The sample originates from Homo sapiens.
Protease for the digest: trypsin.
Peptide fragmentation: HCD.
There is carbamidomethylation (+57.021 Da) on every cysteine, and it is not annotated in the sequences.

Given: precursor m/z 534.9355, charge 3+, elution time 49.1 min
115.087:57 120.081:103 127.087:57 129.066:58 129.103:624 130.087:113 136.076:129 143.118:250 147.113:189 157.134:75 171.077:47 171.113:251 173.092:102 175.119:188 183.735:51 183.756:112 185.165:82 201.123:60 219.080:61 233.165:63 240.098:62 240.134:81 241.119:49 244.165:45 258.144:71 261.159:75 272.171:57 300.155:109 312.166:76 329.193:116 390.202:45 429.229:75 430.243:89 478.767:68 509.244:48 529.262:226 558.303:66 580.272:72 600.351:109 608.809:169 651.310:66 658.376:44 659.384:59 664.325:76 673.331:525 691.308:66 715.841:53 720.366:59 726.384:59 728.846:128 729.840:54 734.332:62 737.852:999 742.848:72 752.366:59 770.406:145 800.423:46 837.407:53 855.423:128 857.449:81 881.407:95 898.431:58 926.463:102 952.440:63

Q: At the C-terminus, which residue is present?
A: Arginine, symbol R.

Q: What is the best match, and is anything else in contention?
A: KEEMERELQTPGR 0.99

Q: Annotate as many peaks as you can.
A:
737.85  y12²⁺
673.33  y11²⁺
529.26  p-NH3³⁺
175.12  y1
608.81  y10²⁺
728.85  y12-H2O²⁺
329.19  y3
430.24  y4
240.13  b2-H2O
312.17  y3-NH3
664.33  y11-H2O²⁺
258.14  b2
478.77  y8²⁺
558.30  y5
241.12  b2-NH3
800.42  y7

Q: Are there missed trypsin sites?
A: 2; cleavage was missed after K1 and R6.

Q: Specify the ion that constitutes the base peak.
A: Assignment for m/z 737.852: y12²⁺, i.e. the last 12 residues (EEMERELQTPGR), charge 2+.

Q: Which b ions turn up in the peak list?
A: b2.

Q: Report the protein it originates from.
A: Caspase-8 (CASP8, Q14790), residues 83 to 95.